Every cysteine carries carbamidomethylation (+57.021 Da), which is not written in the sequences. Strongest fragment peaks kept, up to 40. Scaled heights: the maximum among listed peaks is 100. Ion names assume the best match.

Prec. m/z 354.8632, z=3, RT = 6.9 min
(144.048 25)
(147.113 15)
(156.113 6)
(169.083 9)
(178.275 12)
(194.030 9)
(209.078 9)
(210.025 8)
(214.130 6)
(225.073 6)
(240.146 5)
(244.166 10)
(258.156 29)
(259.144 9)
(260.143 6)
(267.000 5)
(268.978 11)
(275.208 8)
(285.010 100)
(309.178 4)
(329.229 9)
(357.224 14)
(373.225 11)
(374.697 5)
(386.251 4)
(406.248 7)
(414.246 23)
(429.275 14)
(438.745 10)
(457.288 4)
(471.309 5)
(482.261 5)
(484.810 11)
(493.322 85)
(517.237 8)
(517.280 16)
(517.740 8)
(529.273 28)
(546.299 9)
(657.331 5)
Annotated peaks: 147.113 -> y1, 275.208 -> y2, 406.248 -> y3, 258.156 -> b2, 357.224 -> b3, 414.246 -> b4, 529.273 -> b5, 657.331 -> b6, 517.280 -> y4-NH3, 259.144 -> y4-NH3++, 240.146 -> b2-H2O, 329.229 -> a3, 386.251 -> a4
Candidate peptides:
- RTVGDQMKK [99%]
PTMs: none
Molecular formula: C43H79N15O14S
Calculated monoisotopic mass: 1061.5652 Da
Cleavages seen: 7 of 8
Residues the ladder does not order: R1-T2

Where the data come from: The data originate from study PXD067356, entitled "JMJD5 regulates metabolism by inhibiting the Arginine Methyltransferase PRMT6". Species listed for the study: Homo sapiens and Mus musculus. Recorded for this sample: genotype: JMJD5 catalytically dead mutant. enzyme=trypsin. Note that the data were acquired on Orbitrap Fusion Lumos with HCD fragmentation.